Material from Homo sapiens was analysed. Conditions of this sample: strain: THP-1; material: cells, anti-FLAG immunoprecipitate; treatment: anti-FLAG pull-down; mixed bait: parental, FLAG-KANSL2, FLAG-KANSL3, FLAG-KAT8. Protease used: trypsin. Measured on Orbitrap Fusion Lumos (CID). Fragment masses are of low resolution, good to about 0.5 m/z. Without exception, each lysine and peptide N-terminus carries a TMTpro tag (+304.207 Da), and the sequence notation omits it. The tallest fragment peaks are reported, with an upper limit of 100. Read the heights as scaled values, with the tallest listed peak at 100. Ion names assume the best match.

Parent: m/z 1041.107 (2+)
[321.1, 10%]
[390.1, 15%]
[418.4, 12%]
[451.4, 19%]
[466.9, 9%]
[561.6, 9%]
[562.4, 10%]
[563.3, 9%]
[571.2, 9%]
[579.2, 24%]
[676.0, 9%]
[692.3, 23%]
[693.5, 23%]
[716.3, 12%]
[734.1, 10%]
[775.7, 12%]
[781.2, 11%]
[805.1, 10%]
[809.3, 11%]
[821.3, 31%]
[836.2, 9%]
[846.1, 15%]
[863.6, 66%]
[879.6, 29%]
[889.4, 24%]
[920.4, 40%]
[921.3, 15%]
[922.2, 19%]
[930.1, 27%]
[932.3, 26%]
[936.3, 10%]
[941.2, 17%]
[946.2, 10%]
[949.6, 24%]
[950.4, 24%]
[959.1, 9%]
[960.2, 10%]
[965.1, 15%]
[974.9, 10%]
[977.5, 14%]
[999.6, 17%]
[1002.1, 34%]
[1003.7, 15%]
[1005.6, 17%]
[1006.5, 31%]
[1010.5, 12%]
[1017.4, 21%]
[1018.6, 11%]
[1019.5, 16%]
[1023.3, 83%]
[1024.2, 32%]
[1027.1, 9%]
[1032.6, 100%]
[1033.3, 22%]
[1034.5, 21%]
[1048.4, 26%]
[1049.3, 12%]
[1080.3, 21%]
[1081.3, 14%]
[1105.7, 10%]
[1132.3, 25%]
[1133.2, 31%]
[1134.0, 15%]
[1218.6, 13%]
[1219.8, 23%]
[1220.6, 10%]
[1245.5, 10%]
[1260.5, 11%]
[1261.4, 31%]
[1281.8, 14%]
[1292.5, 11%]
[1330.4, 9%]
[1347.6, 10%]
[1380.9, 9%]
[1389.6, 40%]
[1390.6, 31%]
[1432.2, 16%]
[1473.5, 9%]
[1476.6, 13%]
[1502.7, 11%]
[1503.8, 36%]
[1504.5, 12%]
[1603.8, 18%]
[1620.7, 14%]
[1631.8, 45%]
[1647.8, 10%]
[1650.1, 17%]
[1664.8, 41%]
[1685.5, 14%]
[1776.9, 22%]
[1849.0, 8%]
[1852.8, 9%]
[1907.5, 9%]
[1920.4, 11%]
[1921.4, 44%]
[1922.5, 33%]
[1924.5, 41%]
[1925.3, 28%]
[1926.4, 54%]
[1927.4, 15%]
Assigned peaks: 390.1 = a1 | 451.4 = y1 | 579.2 = y2 | 692.3 = y3 | 716.3 = b4-H2O | 734.1 = b4 | 821.3 = y4 | 863.6 = b5 | 920.4 = b6 | 921.3 = b6 iso1 | 932.3 = y5-NH3 | 949.6 = y5 | 1033.3 = b7 | 1048.4 = y6 | 1049.3 = y6 iso1 | 1218.6 = y8 | 1260.5 = b9 | 1347.6 = y9 | 1389.6 = b10 | 1390.6 = b10 iso1 | 1502.7 = b11
Peptide call: LSTQEGLVQELQK
Assignment confidence: very high, 99%
Elemental formula: C79[13C]14H159N19[15N]4O29
Share of listed intensity explained: 23%
Cleavages seen: 9 of 12
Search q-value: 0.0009
Observed mass: 2080.199 Da
Order not shown by the fragments: L1-Q4